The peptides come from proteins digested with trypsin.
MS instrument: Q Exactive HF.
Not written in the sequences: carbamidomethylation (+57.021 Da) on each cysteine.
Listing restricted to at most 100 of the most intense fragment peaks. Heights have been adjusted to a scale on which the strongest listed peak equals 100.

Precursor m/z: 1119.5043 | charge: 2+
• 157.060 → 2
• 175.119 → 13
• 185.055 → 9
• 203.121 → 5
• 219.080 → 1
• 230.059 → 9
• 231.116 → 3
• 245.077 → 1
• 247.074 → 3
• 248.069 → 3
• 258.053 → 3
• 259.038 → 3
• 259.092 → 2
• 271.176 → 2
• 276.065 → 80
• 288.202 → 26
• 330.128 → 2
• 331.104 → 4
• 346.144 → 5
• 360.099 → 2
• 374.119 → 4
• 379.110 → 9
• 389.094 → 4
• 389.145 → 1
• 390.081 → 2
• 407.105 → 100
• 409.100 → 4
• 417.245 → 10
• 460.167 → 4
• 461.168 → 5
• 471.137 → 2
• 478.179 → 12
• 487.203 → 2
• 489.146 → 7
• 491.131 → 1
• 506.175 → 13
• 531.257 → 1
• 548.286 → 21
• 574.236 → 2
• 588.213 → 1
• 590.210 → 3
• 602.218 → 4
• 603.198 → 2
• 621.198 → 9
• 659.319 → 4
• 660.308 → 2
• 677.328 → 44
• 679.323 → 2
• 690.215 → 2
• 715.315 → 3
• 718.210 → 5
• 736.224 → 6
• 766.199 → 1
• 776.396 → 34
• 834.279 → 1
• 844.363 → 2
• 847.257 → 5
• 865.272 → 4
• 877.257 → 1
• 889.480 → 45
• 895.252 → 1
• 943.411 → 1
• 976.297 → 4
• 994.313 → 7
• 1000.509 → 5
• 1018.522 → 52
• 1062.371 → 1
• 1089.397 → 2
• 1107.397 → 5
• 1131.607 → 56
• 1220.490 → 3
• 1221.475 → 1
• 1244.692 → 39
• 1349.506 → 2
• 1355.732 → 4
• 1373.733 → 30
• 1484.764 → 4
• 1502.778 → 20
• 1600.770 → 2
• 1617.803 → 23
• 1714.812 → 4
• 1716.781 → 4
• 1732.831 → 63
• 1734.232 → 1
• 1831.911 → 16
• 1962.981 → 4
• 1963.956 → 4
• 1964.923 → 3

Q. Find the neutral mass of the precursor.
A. 2236.994 Da, i.e. (m/z − 1.00728) × 2.

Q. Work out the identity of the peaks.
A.
175.119 y(1) +R
288.202 y(2) +I
417.245 y(3) +E
548.286 y(4) +M
677.328 y(5) +E
776.396 y(6) +V
889.480 y(7) +L
1018.522 y(8) +E
1131.607 y(9) +L
1244.692 y(10) +L
1373.733 y(11) +E
1502.778 y(12) +E
1617.803 y(13) +D
1732.831 y(14) +D
1831.911 y(15) +V
276.065 b(2) +CD
407.105 b(3) +M
506.175 b(4) +V
621.198 b(5) +D
736.224 b(6) +D
865.272 b(7) +E
994.313 b(8) +E
1107.397 b(9) +L
1220.490 b(10) +L
271.176 y(2)-NH3
531.257 y(4)-NH3
659.319 y(5)-H2O
660.308 y(5)-NH3
1000.509 y(8)-H2O
1355.732 y(11)-H2O
1484.764 y(12)-H2O
1600.770 y(13)-NH3
1714.812 y(14)-H2O
258.053 b(2)-H2O
389.094 b(3)-H2O
718.210 b(6)-H2O
847.257 b(7)-H2O
976.297 b(8)-H2O
248.069 a(2)
379.110 a(3)
478.179 a(4)
203.121 int MV-CO
219.080 int DM-CO
231.116 int MV
245.077 int DE
247.074 int DM
259.092 int EE
330.128 int VDD
346.144 int DMV
374.119 int DEE
461.168 int DMVD
487.203 int DEEL
489.146 int DDEE

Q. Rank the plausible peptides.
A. CDMVDDEELLELVEMEIR (0.99)

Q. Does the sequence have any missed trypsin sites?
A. There are none.

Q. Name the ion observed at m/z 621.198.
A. m/z 621.198 is assigned as b(5), that is, the first 5 residues (CDMVD), charge 1+.

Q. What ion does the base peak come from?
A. The ion at m/z 407.105 is b(3), corresponding to the first 3 residues (CDM), charge 1+.

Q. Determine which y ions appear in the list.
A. y1, y2, y3, y4, y5, y6, y7, y8, y9, y10, y11, y12, y13, y14 and y15.